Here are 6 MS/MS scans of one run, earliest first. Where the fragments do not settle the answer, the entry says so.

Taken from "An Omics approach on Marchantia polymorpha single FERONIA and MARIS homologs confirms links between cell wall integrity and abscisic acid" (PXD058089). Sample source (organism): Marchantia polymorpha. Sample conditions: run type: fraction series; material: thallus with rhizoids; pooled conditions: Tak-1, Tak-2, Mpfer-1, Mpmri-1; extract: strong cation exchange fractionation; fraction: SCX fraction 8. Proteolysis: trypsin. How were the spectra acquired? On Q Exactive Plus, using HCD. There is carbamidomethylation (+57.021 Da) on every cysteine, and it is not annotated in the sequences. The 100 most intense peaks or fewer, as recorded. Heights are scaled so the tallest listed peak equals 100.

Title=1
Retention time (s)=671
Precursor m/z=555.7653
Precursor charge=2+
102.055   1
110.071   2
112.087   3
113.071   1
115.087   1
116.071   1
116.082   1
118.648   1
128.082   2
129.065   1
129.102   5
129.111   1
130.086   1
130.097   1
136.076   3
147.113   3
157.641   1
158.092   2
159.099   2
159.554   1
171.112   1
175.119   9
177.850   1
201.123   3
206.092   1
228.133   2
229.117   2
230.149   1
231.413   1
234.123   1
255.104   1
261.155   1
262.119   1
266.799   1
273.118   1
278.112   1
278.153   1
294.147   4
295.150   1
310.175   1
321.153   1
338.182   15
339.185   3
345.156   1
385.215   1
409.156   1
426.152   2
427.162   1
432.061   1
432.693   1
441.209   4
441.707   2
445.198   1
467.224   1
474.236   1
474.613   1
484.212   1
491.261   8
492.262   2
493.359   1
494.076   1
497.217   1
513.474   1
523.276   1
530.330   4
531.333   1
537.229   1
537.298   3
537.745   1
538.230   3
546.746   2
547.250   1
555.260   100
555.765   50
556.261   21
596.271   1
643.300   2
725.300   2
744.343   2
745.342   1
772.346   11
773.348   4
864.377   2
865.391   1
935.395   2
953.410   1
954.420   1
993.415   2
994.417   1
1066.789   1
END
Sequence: VEREEEYR via the M+1 peak (prob. 0.99)
Intensity explained: 69%
Order not fixed by the main ion series: V1-E2
Matched peaks: 102.055: imm(E), 112.087: imm(R-NH3), 136.076: imm(Y), 158.092: y1-NH3, 175.119: y1, 201.123: a2, 229.117: b2, 321.153: y2-NH3, 338.182: y2, 339.185: y2 M+1, 385.215: b3, 432.693: y6-NH3++, 441.209: y6++, 441.707: y6++ M+1, 467.224: y3, 497.217: y7-NH3++, 546.746: p-NH3++, 547.250: p-NH3++ M+1, 555.260: p++, 555.765: p++ M+1, 596.271: y4, 643.300: b5, 725.300: y5, 772.346: b6, 773.348: b6 M+1, 864.377: y6-NH3, 935.395: b7, 993.415: y7-NH3, 994.417: y7-NH3 M+1

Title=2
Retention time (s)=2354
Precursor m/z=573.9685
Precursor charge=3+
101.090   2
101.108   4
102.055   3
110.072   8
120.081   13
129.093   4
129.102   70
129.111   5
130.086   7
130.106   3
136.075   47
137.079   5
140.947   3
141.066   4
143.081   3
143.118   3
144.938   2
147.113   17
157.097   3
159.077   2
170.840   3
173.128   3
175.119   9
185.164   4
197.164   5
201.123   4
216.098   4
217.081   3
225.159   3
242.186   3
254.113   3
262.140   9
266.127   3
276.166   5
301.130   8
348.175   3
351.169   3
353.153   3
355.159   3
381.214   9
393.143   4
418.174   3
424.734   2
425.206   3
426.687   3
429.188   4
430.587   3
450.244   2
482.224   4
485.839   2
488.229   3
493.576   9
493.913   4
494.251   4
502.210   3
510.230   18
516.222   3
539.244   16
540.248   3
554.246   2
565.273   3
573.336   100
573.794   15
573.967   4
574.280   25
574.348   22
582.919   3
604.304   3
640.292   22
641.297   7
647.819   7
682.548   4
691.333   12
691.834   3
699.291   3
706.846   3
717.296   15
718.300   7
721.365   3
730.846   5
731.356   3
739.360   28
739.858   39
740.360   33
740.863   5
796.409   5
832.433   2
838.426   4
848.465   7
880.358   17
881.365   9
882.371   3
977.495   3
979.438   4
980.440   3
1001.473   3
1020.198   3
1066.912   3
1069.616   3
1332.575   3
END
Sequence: KLPSSTEEPVRN(deam)SFK (prob. 0.98)
Intensity explained: 33%
Order not fixed by the main ion series: T6-E7, P9-N12, S13-F14
Matched peaks: 101.108: a1, 102.055: imm(E), 120.081: imm(F), 129.102: y1-H2O, 130.086: y1-NH3, 130.106: y1-H2O M+1, 147.113: y1, 225.159: b2-NH3, 242.186: b2, 381.214: y3, 424.734: y7++, 493.576: y13+++, 493.913: y13+++ M+1, 494.251: y13+++ M+2, 573.967: p+++, 604.304: y10++, 647.819: y11++, 691.333: y12++, 691.834: y12++ M+1, 730.846: y13-H2O++, 739.858: y13++, 740.360: y13++ M+1, 740.863: y13++ M+2, 796.409: y14++, 848.465: y7, 977.495: y8

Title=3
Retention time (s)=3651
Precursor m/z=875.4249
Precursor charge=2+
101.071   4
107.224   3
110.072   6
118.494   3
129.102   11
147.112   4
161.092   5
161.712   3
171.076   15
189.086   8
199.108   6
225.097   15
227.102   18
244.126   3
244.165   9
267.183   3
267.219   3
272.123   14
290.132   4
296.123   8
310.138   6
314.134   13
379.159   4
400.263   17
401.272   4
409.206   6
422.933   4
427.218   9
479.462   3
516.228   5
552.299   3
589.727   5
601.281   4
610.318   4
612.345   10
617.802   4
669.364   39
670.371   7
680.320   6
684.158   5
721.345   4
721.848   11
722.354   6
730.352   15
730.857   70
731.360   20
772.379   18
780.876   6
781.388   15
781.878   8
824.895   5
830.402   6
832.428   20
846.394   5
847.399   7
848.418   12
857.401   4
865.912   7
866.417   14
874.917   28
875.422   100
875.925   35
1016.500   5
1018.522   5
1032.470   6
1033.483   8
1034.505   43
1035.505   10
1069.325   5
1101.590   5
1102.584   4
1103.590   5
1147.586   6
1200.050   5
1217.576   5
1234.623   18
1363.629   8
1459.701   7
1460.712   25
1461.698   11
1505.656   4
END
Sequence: TSTPESIW(ox)YGPDRPK (prob. 0.75); something unlisted (prob. 0.25)
Matched peaks: 129.102: y1-H2O, 147.112: y1, 161.092: a2, 171.076: b2-H2O, 189.086: b2, 199.108: TP internal, 227.102: PE internal, 244.165: y2, 272.123: b3-H2O, 290.132: b3, 296.123: PES-H2O internal, 314.134: PES internal, 400.263: y3, 427.218: PESI internal, 516.228: b5, 612.345: y5, 669.364: y6, 670.371: y6 M+1, 721.848: y12-H2O++, 722.354: y12-H2O++ M+1, 730.857: y12++, 731.360: y12++ M+1, 772.379: y13-H2O++, 781.388: y13++, 824.895: y14++, 832.428: y7, 866.417: p-H2O++, 875.422: p++, 875.925: p++ M+1, 1016.500: y8-H2O, 1034.505: y8, 1035.505: y8 M+1, 1147.586: y9, 1217.576: y10-NH3, 1234.623: y10, 1460.712: y12

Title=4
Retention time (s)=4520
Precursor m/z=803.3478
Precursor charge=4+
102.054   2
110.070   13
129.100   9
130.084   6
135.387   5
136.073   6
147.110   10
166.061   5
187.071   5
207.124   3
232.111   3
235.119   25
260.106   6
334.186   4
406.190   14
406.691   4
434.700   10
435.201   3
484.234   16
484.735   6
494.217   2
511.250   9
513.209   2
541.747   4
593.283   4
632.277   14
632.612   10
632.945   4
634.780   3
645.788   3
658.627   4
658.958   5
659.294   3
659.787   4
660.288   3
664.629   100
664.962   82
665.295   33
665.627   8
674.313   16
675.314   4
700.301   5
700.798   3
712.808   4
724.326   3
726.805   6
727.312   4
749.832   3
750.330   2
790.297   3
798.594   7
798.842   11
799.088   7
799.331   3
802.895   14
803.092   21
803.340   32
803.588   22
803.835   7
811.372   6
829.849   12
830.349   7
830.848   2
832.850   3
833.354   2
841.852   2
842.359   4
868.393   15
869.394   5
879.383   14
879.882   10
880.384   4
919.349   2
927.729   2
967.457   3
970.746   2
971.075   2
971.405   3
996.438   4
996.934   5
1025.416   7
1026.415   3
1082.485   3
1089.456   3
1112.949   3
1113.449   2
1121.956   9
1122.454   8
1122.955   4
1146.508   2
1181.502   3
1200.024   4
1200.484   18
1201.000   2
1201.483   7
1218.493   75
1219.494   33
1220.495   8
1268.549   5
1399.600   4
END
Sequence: EGLEEEMERDPHVCVMGEDVGHYGGSYK via the M+1 peak (prob. 0.98)
Intensity explained: 89%
Order not fixed by the main ion series: E1-G2, E5-D10, G17-E18, G24-Y27
Matched peaks: 102.054: a1, 110.070: imm(H), 130.084: y1-NH3, 136.073: imm(Y), 147.110: y1, 187.071: b2, 207.124: PH-CO internal, 232.111: VC-CO internal, 235.119: PH internal, 260.106: VC internal, 334.186: PHV internal, 406.190: y7++, 406.691: y7++ M+1, 434.700: y8++, 435.201: y8++ M+1, 484.234: y9++, 484.735: y9++ M+1, 494.217: PHVC internal, 511.250: y5, 541.747: y10++, 593.283: PHVCV internal, 632.277: y17+++, 632.612: y17+++ M+1, 632.945: y17+++ M+2, 634.780: y12++, 664.629: y18+++, 664.962: y18+++ M+1, 665.295: y18+++ M+2, 665.627: y18+++ M+3, 674.313: y6, 675.314: y6 M+1, 700.301: y13++, 700.798: y13++ M+1, 724.326: PHVCVM internal, 726.805: b12++, 727.312: b12++ M+1, 749.832: y14++, 750.330: y14++ M+1, 798.594: p-H2O++++, 798.842: p-NH3++++, 799.088: p-NH3++++ M+1, 803.092: p++++, 803.340: p++++ M+1, 803.588: p++++ M+2, 803.835: p++++ M+3, 811.372: y7, 829.849: y15++, 830.349: y15++ M+1, 830.848: y15++ M+2, 868.393: y8, 869.394: y8 M+1, 879.383: y16++, 879.882: y16++ M+1, 880.384: y16++ M+2, 927.729: y24+++, 967.457: y9, 970.746: y25+++, 971.075: y25+++ M+1, 971.405: y25+++ M+2, 996.438: y18++, 996.934: y18++ M+1, 1082.485: y10, 1112.949: b19-H2O++, 1113.449: b19-H2O++ M+1, 1121.956: b19++, 1122.454: b19++ M+1, 1122.955: b19++ M+2, 1200.484: b10-H2O, 1201.483: b10-H2O M+1, 1218.493: b10, 1219.494: b10 M+1, 1220.495: b10 M+2, 1268.549: y12, 1399.600: y13

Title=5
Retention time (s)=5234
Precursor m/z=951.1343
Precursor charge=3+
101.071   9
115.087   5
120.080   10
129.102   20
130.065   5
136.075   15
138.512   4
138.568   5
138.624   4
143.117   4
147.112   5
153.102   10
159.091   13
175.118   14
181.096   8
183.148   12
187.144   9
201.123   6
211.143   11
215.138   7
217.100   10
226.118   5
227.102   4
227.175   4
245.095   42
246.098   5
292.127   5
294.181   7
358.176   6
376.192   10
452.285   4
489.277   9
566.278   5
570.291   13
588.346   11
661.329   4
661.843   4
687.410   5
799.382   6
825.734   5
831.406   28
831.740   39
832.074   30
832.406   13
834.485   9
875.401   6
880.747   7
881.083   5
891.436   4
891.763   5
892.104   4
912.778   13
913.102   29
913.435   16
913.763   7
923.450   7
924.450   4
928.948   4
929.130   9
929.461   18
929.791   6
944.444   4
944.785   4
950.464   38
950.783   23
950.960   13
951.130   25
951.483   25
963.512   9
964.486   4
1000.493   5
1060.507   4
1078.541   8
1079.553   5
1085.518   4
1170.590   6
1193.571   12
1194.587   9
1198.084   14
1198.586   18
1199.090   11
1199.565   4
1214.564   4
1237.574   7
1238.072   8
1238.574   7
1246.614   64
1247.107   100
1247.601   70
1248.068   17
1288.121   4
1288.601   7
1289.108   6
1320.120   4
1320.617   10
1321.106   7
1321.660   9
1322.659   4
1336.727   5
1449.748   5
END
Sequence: IPM(ox)PPELEYQWQKDDEFVVLSNR via the M+2 peak (prob. 0.99)
Intensity explained: 61%
Order not fixed by the main ion series: I1-P2, P5-E8, Y9-Q10, S21-N22
Matched peaks: 101.071: imm(Q), 120.080: imm(F), 136.075: imm(Y), 159.091: imm(W), 175.118: y1, 183.148: a2, 211.143: b2, 294.181: b3-CH4SO, 358.176: b3, 376.192: y3, 489.277: y4, 566.278: PPELE internal, 588.346: y5, 661.329: y11++, 687.410: y6, 831.406: y20+++, 831.740: y20+++ M+1, 832.074: y20+++ M+2, 832.406: y20+++ M+3, 834.485: y7, 923.450: b8, 924.450: b8 M+1, 929.130: p-CH4SO+++, 929.461: p-CH4SO+++ M+1, 929.791: p-CH4SO+++ M+2, 944.444: p-H2O+++, 944.785: p-H2O+++ M+1, 950.464: p+++, 963.512: y8, 1078.541: y9, 1079.553: y9 M+1, 1193.571: y10, 1198.084: y19++, 1198.586: y19++ M+1, 1199.090: y19++ M+2, 1214.564: b10, 1237.574: b20++, 1238.072: b20++ M+1, 1238.574: b20++ M+2, 1246.614: y20++, 1247.107: y20++ M+1, 1247.601: y20++ M+2, 1288.121: y21-CH4SO++, 1320.120: y21++, 1320.617: y21++ M+1, 1321.660: y11, 1322.659: y11 M+1, 1449.748: y12

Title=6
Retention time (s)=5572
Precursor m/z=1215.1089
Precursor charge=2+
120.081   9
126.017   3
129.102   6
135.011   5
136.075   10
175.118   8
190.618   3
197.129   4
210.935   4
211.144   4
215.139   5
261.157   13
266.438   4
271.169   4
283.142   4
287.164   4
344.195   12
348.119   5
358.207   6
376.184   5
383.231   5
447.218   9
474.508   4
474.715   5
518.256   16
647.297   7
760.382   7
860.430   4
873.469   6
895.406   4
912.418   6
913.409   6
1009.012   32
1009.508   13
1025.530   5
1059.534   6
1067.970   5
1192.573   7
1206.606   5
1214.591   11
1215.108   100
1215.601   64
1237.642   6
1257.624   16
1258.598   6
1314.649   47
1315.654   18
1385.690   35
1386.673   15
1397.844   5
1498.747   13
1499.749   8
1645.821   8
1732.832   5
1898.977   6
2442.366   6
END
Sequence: ITFYGNSFIAGPTGEILEAADNK via the M+1 peak (prob. 0.99)
Intensity explained: 43%
Order not fixed by the main ion series: I1-T2, F3-S7, P12-T13, G14-E15, N22-K23
Matched peaks: 120.081: imm(F), 129.102: y1-H2O, 136.075: imm(Y), 197.129: b2-H2O, 215.139: b2, 261.157: y2, 344.195: b3-H2O, 376.184: y3, 447.218: y4, 518.256: y5, 647.297: y6, 760.382: y7, 873.469: y8, 912.418: b8-H2O, 913.409: b8-NH3, 1059.534: y10, 1257.624: y12, 1314.649: y13, 1315.654: y13 M+1, 1385.690: y14, 1498.747: y15, 1499.749: y15 M+1, 1645.821: y16